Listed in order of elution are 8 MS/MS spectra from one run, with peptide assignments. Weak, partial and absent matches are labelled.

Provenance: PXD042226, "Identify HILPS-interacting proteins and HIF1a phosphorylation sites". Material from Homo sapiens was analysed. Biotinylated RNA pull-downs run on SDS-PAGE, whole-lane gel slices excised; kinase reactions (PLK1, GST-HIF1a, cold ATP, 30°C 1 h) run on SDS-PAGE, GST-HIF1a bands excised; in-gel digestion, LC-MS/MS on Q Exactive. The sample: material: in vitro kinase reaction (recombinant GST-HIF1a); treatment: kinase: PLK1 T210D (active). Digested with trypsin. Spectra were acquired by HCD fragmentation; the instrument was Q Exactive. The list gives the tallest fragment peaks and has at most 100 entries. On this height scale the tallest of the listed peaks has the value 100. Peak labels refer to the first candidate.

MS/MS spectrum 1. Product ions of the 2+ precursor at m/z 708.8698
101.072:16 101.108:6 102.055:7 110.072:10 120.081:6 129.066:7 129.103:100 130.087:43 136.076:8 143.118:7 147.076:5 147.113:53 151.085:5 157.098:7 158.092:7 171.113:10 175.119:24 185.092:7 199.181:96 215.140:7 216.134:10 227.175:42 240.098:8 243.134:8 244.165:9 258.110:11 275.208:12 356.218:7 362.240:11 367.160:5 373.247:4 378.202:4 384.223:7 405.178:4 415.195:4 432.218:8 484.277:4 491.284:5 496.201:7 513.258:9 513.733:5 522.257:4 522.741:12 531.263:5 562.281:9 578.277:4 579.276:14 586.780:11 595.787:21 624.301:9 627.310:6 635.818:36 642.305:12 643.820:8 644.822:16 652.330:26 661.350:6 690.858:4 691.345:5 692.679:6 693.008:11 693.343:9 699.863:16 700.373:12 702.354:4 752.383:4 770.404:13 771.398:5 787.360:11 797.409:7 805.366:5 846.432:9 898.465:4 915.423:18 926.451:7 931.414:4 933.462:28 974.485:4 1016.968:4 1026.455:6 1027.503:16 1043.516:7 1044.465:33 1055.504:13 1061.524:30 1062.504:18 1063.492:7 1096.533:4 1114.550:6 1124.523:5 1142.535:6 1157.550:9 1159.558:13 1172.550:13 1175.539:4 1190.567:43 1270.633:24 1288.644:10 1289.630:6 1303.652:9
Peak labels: 147.113 = y_1, 275.208 = y_2, 362.240 = y_3, 491.284 = y_4, 642.305 = y_5, 770.404 = y_6, 933.462 = y_7, 1061.524 = y_8, 531.263 = y_8²⁺, 1190.567 = y_9, 595.787 = y_9²⁺, 1303.652 = y_10, 652.330 = y_10²⁺, 227.175 = b_2, 356.218 = b_3, 484.277 = b_4, 926.451 = b_7, 1055.504 = b_8, 1142.535 = b_9, 1270.633 = b_10, 635.818 = b_10²⁺, 129.103 = y_1-H2O, 130.087 = y_1-NH3, 624.301 = y_5-H2O, 1043.516 = y_8-H2O, 522.257 = y_8-H2O²⁺, 1172.550 = y_9-H2O, 586.780 = y_9-H2O²⁺, 643.820 = y_10-NH3²⁺, 1124.523 = b_9-H2O, 627.310 = b_10-NH3²⁺, 199.181 = a_2, 898.465 = a_7, 1027.503 = a_8, 699.863 = precursor-H2O²⁺, 215.140 = internal LE-CO, 216.134 = internal SK, 240.098 = internal EQ-H2O, 243.134 = internal LE, 258.110 = internal EQ, 496.201 = internal KE(na)ES, 101.072 = imm. Q, 101.108 = imm. K, 102.055 = imm. E, 136.076 = imm. Y
Best candidate: LLEQYKEESKK + a sodium ion in place of a proton (+21.982 Da) (site open) [0.90]
Taxon: Homo sapiens

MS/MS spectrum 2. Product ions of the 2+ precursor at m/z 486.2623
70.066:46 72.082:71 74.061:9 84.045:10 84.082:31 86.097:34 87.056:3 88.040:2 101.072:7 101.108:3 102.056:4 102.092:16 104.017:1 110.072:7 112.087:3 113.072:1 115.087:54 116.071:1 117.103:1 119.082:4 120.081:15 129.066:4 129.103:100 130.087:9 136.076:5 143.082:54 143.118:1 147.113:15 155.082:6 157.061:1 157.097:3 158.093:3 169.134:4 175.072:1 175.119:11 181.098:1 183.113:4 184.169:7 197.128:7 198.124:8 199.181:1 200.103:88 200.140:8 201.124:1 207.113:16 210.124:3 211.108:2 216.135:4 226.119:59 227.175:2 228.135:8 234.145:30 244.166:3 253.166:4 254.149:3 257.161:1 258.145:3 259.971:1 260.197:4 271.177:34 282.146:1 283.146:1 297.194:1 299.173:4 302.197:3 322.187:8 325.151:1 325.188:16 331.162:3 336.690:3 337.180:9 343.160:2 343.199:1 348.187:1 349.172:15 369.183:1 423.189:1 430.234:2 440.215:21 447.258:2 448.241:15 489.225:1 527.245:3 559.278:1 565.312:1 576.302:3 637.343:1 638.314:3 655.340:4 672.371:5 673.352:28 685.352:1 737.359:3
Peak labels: 147.113 = y_1, 234.145 = y_2, 349.172 = y_3, 448.241 = y_4, 576.302 = y_5, 673.352 = y_6, 337.180 = y_6²⁺, 143.082 = b_2, 200.103 = b_3, 299.173 = b_4, 129.103 = y_1-H2O, 130.087 = y_1-NH3, 216.135 = y_2-H2O, 331.162 = y_3-H2O, 430.234 = y_4-H2O, 559.278 = y_5-NH3, 655.340 = y_6-H2O, 115.087 = a_2, 271.177 = a_4, 129.066 = internal AG, 157.097 = internal GV, 169.134 = internal VP-CO, 197.128 = internal VP, 198.124 = internal PQ-CO, 200.140 = internal QV-CO, 226.119 = internal PQ, 228.135 = internal QV, 254.149 = internal GVP, 325.188 = internal VPQ, 343.160 = internal QVN(deam), 440.215 = internal PQVN(deam), 527.245 = internal PQVN(deam)S, 70.066 = imm. P, 72.082 = imm. V, 84.045 = imm. Q-NH3, 84.082 = imm. K-NH3, 101.072 = imm. Q, 101.108 = imm. K
Best candidate: AAGVPQVN(deam)SK [0.98]
Taxon: Homo sapiens
Residues whose order the peaks leave open: none

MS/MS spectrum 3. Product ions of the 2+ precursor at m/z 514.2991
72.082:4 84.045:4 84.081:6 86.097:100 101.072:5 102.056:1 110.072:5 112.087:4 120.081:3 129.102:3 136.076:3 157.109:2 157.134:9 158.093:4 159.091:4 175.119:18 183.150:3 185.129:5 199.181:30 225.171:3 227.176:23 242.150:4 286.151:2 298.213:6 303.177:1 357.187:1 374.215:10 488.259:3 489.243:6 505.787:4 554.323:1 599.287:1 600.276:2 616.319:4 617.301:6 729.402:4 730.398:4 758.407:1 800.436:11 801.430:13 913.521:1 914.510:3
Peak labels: 175.119 = y_1, 303.177 = y_2, 374.215 = y_3, 489.243 = y_4, 617.301 = y_5, 801.430 = y_7, 914.510 = y_8, 227.176 = b_2, 298.213 = b_3, 157.109 = y_1-H2O, 158.093 = y_1-NH3, 286.151 = y_2-NH3, 357.187 = y_3-NH3, 600.276 = y_5-NH3, 199.181 = a_2, 505.787 = precursor-NH3²⁺, 157.134 = internal LA-CO, 185.129 = internal LA, 242.150 = internal LQ, 84.045 = imm. Q-NH3, 86.097 = imm. L/I, 101.072 = imm. Q, 112.087 = imm. R-NH3
Best candidate: ILALQN(deam)AQR [0.85] or ILALQ(deam)NAQR [0.10]
Same sequence; the site is what is uncertain.
Taxon: Homo sapiens
Residues whose order the peaks leave open: none

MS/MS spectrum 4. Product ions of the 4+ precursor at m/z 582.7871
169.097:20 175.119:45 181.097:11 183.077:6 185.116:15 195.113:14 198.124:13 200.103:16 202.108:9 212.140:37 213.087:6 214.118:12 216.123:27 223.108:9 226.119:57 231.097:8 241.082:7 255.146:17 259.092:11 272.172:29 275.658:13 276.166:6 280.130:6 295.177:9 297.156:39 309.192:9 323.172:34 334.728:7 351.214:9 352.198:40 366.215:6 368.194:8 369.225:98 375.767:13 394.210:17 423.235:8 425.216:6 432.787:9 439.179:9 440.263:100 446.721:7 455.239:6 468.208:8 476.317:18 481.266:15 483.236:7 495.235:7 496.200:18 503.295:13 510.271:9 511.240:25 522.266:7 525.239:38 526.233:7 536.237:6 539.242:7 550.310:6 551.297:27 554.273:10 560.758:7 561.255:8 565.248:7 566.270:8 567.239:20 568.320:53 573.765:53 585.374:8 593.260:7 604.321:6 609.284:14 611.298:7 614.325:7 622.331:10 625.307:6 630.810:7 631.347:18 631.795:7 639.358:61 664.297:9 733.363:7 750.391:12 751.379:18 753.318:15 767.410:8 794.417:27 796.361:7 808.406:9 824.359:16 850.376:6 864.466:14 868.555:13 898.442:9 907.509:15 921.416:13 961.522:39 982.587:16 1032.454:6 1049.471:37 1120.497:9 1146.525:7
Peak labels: 175.119 = y_1, 272.172 = y_2, 369.225 = y_3, 185.116 = y_3²⁺, 440.263 = y_4, 568.320 = y_5, 639.358 = y_6, 767.410 = y_7, 864.466 = y_8, 961.522 = y_9, 481.266 = y_9²⁺, 200.103 = b_2, 368.194 = b_4, 255.146 = y_2-NH3, 351.214 = y_3-H2O, 352.198 = y_3-NH3, 423.235 = y_4-NH3, 551.297 = y_5-NH3, 622.331 = y_6-NH3, 750.391 = y_7-NH3, 226.119 = internal AGP, 297.156 = internal APQ, 323.172 = internal PPQ, 394.210 = internal PPQA, 425.216 = internal PQAQ, 483.236 = internal PQAW, 522.266 = internal PPQAQ, 554.273 = internal PQAWA, 611.298 = internal PQAWAG
Best candidate: (cam)-AAAPQAWAGPMEEPPQAQAPPR [0.35] or AAAPQAWAGPMEE(cam)PPQAQAPPR [0.15] or AAAPQAWAGPME(cam)EPPQAQAPPR [0.15]
Same sequence; the site is what is uncertain.

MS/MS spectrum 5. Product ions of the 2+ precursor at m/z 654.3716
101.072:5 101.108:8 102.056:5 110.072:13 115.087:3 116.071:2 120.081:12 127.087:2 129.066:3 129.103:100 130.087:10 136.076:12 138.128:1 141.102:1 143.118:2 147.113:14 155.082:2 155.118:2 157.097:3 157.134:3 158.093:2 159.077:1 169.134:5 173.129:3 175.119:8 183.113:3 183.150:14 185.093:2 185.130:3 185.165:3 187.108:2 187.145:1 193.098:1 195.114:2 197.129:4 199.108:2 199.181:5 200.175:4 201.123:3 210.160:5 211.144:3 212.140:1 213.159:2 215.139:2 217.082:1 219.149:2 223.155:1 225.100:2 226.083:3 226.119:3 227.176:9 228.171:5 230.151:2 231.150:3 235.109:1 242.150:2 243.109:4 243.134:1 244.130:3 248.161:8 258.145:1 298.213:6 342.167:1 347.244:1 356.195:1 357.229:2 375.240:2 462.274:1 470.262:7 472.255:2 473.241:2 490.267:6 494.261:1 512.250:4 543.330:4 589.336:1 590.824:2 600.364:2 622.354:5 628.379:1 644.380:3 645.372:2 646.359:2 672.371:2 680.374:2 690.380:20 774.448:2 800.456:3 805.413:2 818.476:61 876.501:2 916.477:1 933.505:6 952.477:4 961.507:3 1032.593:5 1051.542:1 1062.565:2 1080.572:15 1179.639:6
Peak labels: none made
Best candidate: none found

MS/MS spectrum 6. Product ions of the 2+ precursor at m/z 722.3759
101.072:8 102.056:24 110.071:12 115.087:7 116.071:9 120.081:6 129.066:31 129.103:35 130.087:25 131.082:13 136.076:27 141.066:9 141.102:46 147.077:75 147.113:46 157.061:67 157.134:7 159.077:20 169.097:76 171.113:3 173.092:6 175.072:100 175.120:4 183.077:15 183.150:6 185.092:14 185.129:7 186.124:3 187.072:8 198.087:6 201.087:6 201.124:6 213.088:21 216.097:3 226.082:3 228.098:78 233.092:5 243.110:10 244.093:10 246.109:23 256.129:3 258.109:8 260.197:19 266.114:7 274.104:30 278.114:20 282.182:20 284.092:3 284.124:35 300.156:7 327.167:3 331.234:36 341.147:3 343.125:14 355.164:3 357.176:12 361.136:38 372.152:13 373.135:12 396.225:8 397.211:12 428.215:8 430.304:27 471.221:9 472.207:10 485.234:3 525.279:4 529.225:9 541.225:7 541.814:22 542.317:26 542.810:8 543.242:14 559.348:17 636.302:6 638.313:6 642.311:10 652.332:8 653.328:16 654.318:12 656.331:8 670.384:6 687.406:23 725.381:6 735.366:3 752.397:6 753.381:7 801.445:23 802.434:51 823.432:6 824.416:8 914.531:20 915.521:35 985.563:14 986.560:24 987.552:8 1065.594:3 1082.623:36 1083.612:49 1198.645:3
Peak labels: 147.113 = y_1, 260.197 = y_2, 331.234 = y_3, 430.304 = y_4, 559.348 = y_5, 687.406 = y_6, 802.434 = y_7, 915.521 = y_8, 986.560 = y_9, 1083.612 = y_10, 1198.645 = y_11, 175.072 = b_2, 246.109 = b_3, 361.136 = b_4, 529.225 = b_6, 642.311 = b_7, 129.103 = y_1-H2O, 130.087 = y_1-NH3, 542.317 = y_5-NH3, 670.384 = y_6-NH3, 1065.594 = y_10-H2O, 157.061 = b_2-H2O, 228.098 = b_3-H2O, 343.125 = b_4-H2O, 147.077 = a_2, 131.082 = internal SA-CO, 141.066 = internal SA-H2O, 141.102 = internal PA-CO, 157.134 = internal AL-CO, 159.077 = internal SA, 169.097 = internal PA, 171.113 = internal VA, 185.092 = internal DP-CO, 185.129 = internal AL, 187.072 = internal AD, 213.088 = internal DP, 216.097 = internal N(deam)Q-CO, 244.093 = internal N(deam)Q, 258.109 = internal QE, 274.104 = internal SAD, 282.182 = internal PAL, 284.124 = internal ADP, 300.156 = internal ALN(deam), 355.164 = internal ADPA, 357.176 = internal LN(deam)Q, 373.135 = internal N(deam)QE, 397.211 = internal DPAL, 428.215 = internal ALN(deam)Q, 472.207 = internal N(deam)QEV, 101.072 = imm. Q, 102.056 = imm. E
Best candidate: SSADPALN(deam)QEVALK [0.90] or SSADPALNQEVALK picked at isotope +1 [0.05]
A deamidated peptide is hard to tell from a heavier isotope of the unmodified one.
Taxon: Homo sapiens
Residues whose order the peaks leave open: none

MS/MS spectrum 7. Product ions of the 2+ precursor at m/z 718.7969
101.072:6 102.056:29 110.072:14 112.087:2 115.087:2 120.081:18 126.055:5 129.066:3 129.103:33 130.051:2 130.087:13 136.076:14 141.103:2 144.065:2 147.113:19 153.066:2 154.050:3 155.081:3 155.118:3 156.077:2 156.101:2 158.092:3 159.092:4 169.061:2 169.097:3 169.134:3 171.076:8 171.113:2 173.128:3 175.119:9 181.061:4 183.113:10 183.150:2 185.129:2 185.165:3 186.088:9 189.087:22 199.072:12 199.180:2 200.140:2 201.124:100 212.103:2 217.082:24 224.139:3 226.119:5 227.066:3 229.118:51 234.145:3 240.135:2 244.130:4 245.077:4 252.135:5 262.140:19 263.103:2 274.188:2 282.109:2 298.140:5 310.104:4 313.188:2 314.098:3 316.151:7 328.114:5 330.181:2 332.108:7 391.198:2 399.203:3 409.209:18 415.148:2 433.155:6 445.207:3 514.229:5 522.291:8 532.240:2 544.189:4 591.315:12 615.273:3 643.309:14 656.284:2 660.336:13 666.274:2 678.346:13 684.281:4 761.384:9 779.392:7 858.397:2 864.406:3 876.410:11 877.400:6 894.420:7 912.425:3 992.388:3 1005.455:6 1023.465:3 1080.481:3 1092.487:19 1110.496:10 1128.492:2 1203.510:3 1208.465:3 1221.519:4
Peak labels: none made
Best candidate: unidentified

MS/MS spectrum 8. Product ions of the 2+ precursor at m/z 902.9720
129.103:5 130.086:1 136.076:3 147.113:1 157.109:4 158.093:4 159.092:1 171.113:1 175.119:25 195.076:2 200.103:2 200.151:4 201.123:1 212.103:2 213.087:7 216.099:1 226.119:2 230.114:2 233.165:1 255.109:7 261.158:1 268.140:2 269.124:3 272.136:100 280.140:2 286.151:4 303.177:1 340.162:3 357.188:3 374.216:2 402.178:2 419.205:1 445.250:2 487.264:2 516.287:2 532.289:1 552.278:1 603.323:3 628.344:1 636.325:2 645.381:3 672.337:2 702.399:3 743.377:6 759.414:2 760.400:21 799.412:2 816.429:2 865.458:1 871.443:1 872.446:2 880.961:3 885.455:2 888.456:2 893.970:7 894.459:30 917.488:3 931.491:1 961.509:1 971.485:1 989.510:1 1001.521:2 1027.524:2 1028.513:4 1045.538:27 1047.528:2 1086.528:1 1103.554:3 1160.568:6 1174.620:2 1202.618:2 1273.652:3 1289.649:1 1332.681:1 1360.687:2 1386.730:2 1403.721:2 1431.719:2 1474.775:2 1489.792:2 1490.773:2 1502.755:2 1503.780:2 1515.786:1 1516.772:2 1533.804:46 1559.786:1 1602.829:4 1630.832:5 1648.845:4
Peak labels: 175.119 = y_1, 303.177 = y_2, 374.216 = y_3, 445.250 = y_4, 516.287 = y_5, 603.323 = y_6, 702.399 = y_7, 816.429 = y_8, 917.488 = y_9, 1045.538 = y_10, 1160.568 = y_11, 1273.652 = y_12, 1386.730 = y_13, 1533.804 = y_14, 1648.845 = y_15, 272.136 = b_2, 419.205 = b_3, 532.289 = b_4, 645.381 = b_5, 760.400 = b_6, 888.456 = b_7, 989.510 = b_8, 1103.554 = b_9, 552.278 = b_9²⁺, 1202.618 = b_10, 1289.649 = b_11, 1360.687 = b_12, 1431.719 = b_13, 1502.755 = b_14, 1630.832 = b_15, 157.109 = y_1-H2O, 158.093 = y_1-NH3, 286.151 = y_2-NH3, 357.188 = y_3-NH3, 799.412 = y_8-NH3, 1027.524 = y_10-H2O, 1028.513 = y_10-NH3, 1515.786 = y_14-H2O, 1516.772 = y_14-NH3, 255.109 = b_2-NH3, 402.178 = b_3-NH3, 628.344 = b_5-NH3, 743.377 = b_6-NH3, 871.443 = b_7-NH3, 971.485 = b_8-H2O, 1086.528 = b_9-NH3, 636.325 = b_11-H2O²⁺, 672.337 = b_12-NH3²⁺, 961.509 = a_8, 1174.620 = a_10, 1403.721 = a_13, 1474.775 = a_14, 1602.829 = a_15, 893.970 = precursor-H2O²⁺, 894.459 = precursor-NH3²⁺, 200.103 = internal AQ, 212.103 = internal QT-H2O, 216.099 = internal TN, 230.114 = internal QT, 233.165 = internal FI-CO, 261.158 = internal FI
Best candidate: RN(deam)FILDQTNVSAAAQR [0.99]
Taxon: Homo sapiens
Residues whose order the peaks leave open: none